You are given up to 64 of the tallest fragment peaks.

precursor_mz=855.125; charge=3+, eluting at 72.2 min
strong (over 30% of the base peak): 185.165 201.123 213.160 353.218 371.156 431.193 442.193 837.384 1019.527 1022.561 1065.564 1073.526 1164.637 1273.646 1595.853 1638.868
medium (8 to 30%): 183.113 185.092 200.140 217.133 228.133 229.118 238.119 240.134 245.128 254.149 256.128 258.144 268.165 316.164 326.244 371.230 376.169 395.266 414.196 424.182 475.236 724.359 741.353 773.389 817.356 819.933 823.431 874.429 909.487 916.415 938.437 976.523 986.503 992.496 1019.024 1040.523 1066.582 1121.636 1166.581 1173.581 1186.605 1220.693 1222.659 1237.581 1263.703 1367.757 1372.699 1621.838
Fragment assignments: a2 at 185.165, b2 at 213.160, int(SAP-H2O) at 238.119, int(SAP) at 256.128, b3 at 326.244, int(PSAD) at 371.156, int(PMF) at 376.169, b4-H2O at 395.266, int(PSADA) at 442.193, int(PMFV) at 475.236, y14²⁺ at 819.933, y7 at 909.487, b11 at 1022.561, y19²⁺ at 1040.523, y9 at 1065.564, y10 at 1164.637, y11 at 1263.703, y14-NH3 at 1621.838, y14 at 1638.868
Putative peptide: VIISAPSADAPMFVVGVNEGKYK[+43.0058]K
Assignment confidence: speculative, 25%
Alternatives: VIISAPSADAPMFVVGVNEGK[+43.0058]YKK - speculative, 15%; anything else - tentative, 60%
The doubt is over which residue is modified.
Observed mass: 2562.353 Da

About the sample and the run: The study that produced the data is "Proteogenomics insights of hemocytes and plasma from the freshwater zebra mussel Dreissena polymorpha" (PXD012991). The material is from Dreissena polymorpha. Cleavage enzyme: trypsin. The mass spectrometer used for acquisition was Q Exactive.